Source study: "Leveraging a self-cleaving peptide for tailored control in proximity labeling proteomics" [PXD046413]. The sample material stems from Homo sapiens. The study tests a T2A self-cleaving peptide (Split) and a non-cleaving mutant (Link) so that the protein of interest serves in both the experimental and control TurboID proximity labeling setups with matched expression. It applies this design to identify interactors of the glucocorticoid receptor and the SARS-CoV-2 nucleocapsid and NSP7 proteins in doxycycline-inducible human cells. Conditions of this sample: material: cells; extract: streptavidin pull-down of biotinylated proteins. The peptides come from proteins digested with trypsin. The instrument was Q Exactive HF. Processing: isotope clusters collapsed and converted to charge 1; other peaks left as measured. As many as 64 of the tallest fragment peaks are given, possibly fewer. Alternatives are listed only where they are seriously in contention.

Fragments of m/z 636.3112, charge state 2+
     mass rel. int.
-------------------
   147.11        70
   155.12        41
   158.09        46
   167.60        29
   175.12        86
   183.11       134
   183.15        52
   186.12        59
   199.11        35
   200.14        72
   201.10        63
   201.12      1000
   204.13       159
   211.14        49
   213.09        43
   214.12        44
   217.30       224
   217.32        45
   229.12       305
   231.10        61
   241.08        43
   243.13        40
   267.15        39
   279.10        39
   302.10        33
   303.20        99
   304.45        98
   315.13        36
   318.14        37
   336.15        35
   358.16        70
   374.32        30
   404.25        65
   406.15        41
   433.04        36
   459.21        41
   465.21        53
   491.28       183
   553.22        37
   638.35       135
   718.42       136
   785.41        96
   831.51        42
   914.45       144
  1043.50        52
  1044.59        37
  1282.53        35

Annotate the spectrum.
[(147.11, "y1"), (204.13, "y2"), (303.20, "y3"), (404.25, "y4"), (491.28, "y5"), (638.35, "y6"), (785.41, "y7"), (914.45, "y8"), (1043.50, "y9"), (229.12, "b2"), (358.16, "b3"), (186.12, "y2-H2O"), (201.12, "a2"), (243.13, "internal-LE"), (318.14, "internal-FST-H2O"), (336.15, "internal-FST"), (553.22, "internal-EEFF")]

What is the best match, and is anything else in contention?
DLEEFFSTVGK
Match confidence: 99%

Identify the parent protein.
RNA-binding protein 39 (RBM39, Q14498), residues 168 to 178.

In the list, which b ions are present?
b2 and b3.

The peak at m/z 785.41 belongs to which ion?
Peak m/z 785.41 -> y7: the last 7 residues (FFSTVGK), charge 1+.